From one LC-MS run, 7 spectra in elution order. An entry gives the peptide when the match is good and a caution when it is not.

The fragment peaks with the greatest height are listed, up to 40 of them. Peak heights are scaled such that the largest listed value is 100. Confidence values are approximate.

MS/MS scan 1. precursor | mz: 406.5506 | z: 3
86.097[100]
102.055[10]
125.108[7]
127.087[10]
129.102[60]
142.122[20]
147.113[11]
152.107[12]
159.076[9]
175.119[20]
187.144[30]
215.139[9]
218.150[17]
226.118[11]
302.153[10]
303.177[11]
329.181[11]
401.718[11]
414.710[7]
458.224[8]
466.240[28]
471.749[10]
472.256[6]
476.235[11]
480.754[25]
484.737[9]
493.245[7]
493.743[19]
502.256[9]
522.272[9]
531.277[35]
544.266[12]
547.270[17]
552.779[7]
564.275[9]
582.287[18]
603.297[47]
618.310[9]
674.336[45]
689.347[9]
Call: [Carbamyl]-LTGTKAHYQR (fair, 75%); else LTGTK[Carbamyl]AHYQR (speculative, 10%)
Matched peaks, taking the likeliest candidate:
86.097[100] <immonium L/I>
102.055[10] <unassigned>
125.108[7] <unassigned>
127.087[10] <unassigned>
129.102[60] <a1>
142.122[20] <unassigned>
147.113[11] <unassigned>
152.107[12] <unassigned>
159.076[9] <int(TG)>
175.119[20] <y1>
187.144[30] <unassigned>
215.139[9] <unassigned>
218.150[17] <unassigned>
226.118[11] <unassigned>
302.153[10] <y4²⁺>
303.177[11] <y2>
329.181[11] <unassigned>
401.718[11] <y6²⁺>
414.710[7] <unassigned>
458.224[8] <unassigned>
466.240[28] <y3>
471.749[10] <y8-H2O²⁺>
472.256[6] <unassigned>
476.235[11] <unassigned>
480.754[25] <y8²⁺>
484.737[9] <unassigned>
493.245[7] <unassigned>
493.743[19] <unassigned>
502.256[9] <unassigned>
522.272[9] <unassigned>
531.277[35] <y9²⁺>
544.266[12] <unassigned>
547.270[17] <unassigned>
552.779[7] <unassigned>
564.275[9] <unassigned>
582.287[18] <unassigned>
603.297[47] <y4>
618.310[9] <unassigned>
674.336[45] <y5>
689.347[9] <unassigned>

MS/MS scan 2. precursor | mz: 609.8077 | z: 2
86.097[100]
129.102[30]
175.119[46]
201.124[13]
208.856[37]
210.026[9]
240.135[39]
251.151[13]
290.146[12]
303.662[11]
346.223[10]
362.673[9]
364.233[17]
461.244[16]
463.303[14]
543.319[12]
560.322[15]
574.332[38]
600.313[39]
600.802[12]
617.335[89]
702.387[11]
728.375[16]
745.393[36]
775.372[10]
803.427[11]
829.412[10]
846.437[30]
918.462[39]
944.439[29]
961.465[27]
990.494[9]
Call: GSLDTQGVK[Carbamyl]DR (good, 90%)
Error: +0.7 ppm
Matched peaks:
86.097[100] <immonium L/I>
129.102[30] <unassigned>
175.119[46] <y1>
201.124[13] <int(SL)>
208.856[37] <unassigned>
210.026[9] <unassigned>
240.135[39] <b3-H2O>
251.151[13] <unassigned>
290.146[12] <y2>
303.662[11] <unassigned>
346.223[10] <unassigned>
362.673[9] <unassigned>
364.233[17] <unassigned>
461.244[16] <y3>
463.303[14] <unassigned>
543.319[12] <unassigned>
560.322[15] <y4>
574.332[38] <unassigned>
600.313[39] <y5-NH3>
600.802[12] <parent-H2O²⁺>
617.335[89] <y5>
702.387[11] <unassigned>
728.375[16] <y6-NH3>
745.393[36] <y6>
775.372[10] <unassigned>
803.427[11] <unassigned>
829.412[10] <y7-NH3>
846.437[30] <y7>
918.462[39] <unassigned>
944.439[29] <y8-NH3>
961.465[27] <y8>
990.494[9] <unassigned>

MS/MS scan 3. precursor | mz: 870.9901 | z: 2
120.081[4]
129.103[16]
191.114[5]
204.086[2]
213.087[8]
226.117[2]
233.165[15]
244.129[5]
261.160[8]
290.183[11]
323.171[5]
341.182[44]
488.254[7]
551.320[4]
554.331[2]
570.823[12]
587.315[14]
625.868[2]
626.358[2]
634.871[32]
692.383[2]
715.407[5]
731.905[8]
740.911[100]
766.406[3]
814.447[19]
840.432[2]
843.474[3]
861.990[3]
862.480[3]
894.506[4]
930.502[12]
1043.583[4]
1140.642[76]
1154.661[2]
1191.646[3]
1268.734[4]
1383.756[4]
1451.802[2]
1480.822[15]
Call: none found

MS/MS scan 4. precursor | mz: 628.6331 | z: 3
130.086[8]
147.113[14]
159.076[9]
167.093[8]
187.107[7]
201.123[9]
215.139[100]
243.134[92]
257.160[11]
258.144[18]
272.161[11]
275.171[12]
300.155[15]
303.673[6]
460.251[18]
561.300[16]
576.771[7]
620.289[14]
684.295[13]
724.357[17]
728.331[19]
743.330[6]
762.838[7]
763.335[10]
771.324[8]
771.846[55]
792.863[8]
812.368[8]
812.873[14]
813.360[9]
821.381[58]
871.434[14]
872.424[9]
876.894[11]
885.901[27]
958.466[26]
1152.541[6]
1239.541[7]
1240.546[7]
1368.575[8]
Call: IEVSSESH[Carbamidomethyl]SFYTGQQK (good, 90%)
Error: +4.1 ppm
Matched peaks:
130.086[8] <y1-NH3>
147.113[14] <y1>
159.076[9] <int(TG)>
167.093[8] <unassigned>
187.107[7] <int(VS)>
201.123[9] <unassigned>
215.139[100] <a2>
243.134[92] <b2>
257.160[11] <y2-H2O>
258.144[18] <y2-NH3>
272.161[11] <unassigned>
275.171[12] <y2>
300.155[15] <unassigned>
303.673[6] <unassigned>
460.251[18] <y4>
561.300[16] <y5>
576.771[7] <y9²⁺>
620.289[14] <y10²⁺>
684.295[13] <unassigned>
724.357[17] <y6>
728.331[19] <y12²⁺>
743.330[6] <unassigned>
762.838[7] <y13-H2O²⁺>
763.335[10] <y13-NH3²⁺>
771.324[8] <unassigned>
771.846[55] <y13²⁺>
792.863[8] <unassigned>
812.368[8] <y14-H2O²⁺>
812.873[14] <y14-NH3²⁺>
813.360[9] <unassigned>
821.381[58] <y14²⁺>
871.434[14] <y7>
872.424[9] <unassigned>
876.894[11] <y15-H2O²⁺>
885.901[27] <y15²⁺>
958.466[26] <y8>
1152.541[6] <y9>
1239.541[7] <unassigned>
1240.546[7] <unassigned>
1368.575[8] <unassigned>

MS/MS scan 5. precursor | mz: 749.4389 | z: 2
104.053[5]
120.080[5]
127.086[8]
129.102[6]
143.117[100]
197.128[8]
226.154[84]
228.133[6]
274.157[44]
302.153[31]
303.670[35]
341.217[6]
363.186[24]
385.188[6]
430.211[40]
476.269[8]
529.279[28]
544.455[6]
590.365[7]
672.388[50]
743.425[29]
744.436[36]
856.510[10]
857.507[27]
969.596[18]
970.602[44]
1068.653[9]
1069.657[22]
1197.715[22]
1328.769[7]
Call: [Carbamidomethyl]-LMQVLLAPVISEK (fair, 65%); else LM[Carbamidomethyl]QVLLAPVISEK (speculative, 10%)
Matched peaks, taking the likeliest candidate:
104.053[5] <immonium M>
120.080[5] <unassigned>
127.086[8] <unassigned>
129.102[6] <y1-H2O>
143.117[100] <a1>
197.128[8] <int(PV)>
226.154[84] <unassigned>
228.133[6] <int(QV)>
274.157[44] <a2>
302.153[31] <b2>
303.670[35] <unassigned>
341.217[6] <int(QVL)>
363.186[24] <y3>
385.188[6] <unassigned>
430.211[40] <b3>
476.269[8] <y4>
529.279[28] <b4>
544.455[6] <unassigned>
590.365[7] <unassigned>
672.388[50] <y6>
743.425[29] <y7>
744.436[36] <unassigned>
856.510[10] <y8>
857.507[27] <unassigned>
969.596[18] <y9>
970.602[44] <unassigned>
1068.653[9] <y10>
1069.657[22] <unassigned>
1197.715[22] <unassigned>
1328.769[7] <unassigned>

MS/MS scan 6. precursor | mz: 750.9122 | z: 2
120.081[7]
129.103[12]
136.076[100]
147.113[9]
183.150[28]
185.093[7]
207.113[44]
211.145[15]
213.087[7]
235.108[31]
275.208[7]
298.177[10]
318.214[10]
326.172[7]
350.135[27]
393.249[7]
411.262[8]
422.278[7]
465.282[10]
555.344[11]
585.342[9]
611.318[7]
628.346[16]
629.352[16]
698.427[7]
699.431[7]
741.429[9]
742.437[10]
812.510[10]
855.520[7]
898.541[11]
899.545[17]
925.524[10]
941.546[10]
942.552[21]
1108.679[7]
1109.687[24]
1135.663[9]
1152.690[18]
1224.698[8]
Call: YADPLSLIYFK[Carbamyl]K (good, 90%)
Error: +4.9 ppm
Matched peaks:
120.081[7] <immonium F>
129.103[12] <y1-H2O>
136.076[100] <immonium Y>
147.113[9] <y1>
183.150[28] <int(PL-CO)>
185.093[7] <int(DP-CO)>
207.113[44] <a2>
211.145[15] <int(PL)>
213.087[7] <int(DP)>
235.108[31] <b2>
275.208[7] <unassigned>
298.177[10] <int(PLS)>
318.214[10] <y2>
326.172[7] <int(DPL)>
350.135[27] <b3>
393.249[7] <unassigned>
411.262[8] <int(PLSL)>
422.278[7] <unassigned>
465.282[10] <y3>
555.344[11] <unassigned>
585.342[9] <unassigned>
611.318[7] <y4-NH3>
628.346[16] <y4>
629.352[16] <unassigned>
698.427[7] <unassigned>
699.431[7] <unassigned>
741.429[9] <y5>
742.437[10] <unassigned>
812.510[10] <unassigned>
855.520[7] <unassigned>
898.541[11] <unassigned>
899.545[17] <unassigned>
925.524[10] <unassigned>
941.546[10] <y7>
942.552[21] <unassigned>
1108.679[7] <unassigned>
1109.687[24] <unassigned>
1135.663[9] <unassigned>
1152.690[18] <unassigned>
1224.698[8] <unassigned>

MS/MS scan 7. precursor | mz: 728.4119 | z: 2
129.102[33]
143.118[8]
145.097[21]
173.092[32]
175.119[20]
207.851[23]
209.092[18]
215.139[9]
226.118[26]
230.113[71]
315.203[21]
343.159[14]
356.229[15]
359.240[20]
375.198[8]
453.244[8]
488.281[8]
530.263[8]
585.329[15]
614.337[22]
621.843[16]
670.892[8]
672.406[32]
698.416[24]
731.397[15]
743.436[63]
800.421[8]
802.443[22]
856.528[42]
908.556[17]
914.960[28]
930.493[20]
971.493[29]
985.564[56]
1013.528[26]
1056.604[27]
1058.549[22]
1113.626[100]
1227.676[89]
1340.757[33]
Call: unassigned

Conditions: Derived from Burkholderia sp. H5.7(2011). Sample details: strain: SRS-46; genome: SAMN08567954; material: cells; treatment: untreated (no uranium); dose: 0 µM uranium; time: 1 day; medium: 4 M medium with 0.04% yeast extract. Enzymatic digestion was performed using trypsin. Measurements were performed with Q Exactive as the instrument.